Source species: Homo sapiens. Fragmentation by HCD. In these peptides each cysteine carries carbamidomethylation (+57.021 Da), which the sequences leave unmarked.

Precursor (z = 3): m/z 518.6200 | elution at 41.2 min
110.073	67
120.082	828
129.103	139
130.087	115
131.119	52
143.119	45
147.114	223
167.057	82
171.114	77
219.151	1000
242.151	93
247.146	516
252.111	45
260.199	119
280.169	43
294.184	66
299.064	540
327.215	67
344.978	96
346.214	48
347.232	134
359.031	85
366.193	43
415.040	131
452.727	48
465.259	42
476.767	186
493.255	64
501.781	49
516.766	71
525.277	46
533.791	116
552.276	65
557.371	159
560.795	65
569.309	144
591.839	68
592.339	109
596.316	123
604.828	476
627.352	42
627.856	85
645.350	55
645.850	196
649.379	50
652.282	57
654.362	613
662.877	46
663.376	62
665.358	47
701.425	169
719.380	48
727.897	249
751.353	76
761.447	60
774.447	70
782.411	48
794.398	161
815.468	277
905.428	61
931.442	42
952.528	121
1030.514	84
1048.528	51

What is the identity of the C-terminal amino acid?
Lysine (K)

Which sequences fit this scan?
VFVAANHNGSPLSIK [90%]

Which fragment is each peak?
y1 (147.114) | y2 (260.199) | y3 (347.232) | y5 (557.371) | y7 (701.425) | y8 (815.468) | y9 (952.528) | y9(2+) (476.767) | y10(2+) (533.791) | y11(2+) (569.309) | y12(2+) (604.828) | y13(2+) (654.362) | y14(2+) (727.897) | b2 (247.146) | b3 (346.214) | y1-H2O (129.103) | y1-NH3 (130.087) | y10-NH3(2+) (525.277) | y11-NH3(2+) (560.795) | y12-NH3(2+) (596.316) | y13-H2O(2+) (645.350) | y13-NH3(2+) (645.850) | y14-NH3(2+) (719.380) | a2 (219.151) | internal VA-CO (143.119) | internal VA (171.114) | internal VAA (242.151) | internal NH (252.111) | immonium H (110.073) | immonium F (120.082)